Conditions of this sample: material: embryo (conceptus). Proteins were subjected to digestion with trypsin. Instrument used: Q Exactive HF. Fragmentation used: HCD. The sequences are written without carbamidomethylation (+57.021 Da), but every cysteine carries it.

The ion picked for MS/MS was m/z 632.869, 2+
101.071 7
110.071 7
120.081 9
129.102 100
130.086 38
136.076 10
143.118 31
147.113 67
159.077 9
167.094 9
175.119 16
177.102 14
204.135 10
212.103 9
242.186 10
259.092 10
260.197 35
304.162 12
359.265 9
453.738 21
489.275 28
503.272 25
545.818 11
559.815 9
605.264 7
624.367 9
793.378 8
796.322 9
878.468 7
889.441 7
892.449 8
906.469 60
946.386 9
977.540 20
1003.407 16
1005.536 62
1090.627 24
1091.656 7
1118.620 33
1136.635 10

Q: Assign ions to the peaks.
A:
147.113: y1
260.197: y2
359.265: y3
1136.635: y9
242.186: b2
906.469: b7
453.738: b7(2+)
1005.536: b8
503.272: b8(2+)
1118.620: b9
559.815: b9(2+)
129.102: y1-H2O
130.086: y1-NH3
889.441: b7-NH3
878.468: a7
977.540: a8
1090.627: a9
136.076: Imm-Y

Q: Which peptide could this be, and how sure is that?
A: KIDRYTEVLK
Est. probability: 99%
Next best: -

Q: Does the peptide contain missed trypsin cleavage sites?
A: 2 found, after K1 and R4.

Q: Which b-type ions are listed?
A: b2, b7, b8 and b9.

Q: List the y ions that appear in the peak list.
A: y1, y2, y3 and y9.

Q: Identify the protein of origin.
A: Large ribosomal subunit protein uL13 (RPL13A, A0A9L0TAF8), residues 175 to 184.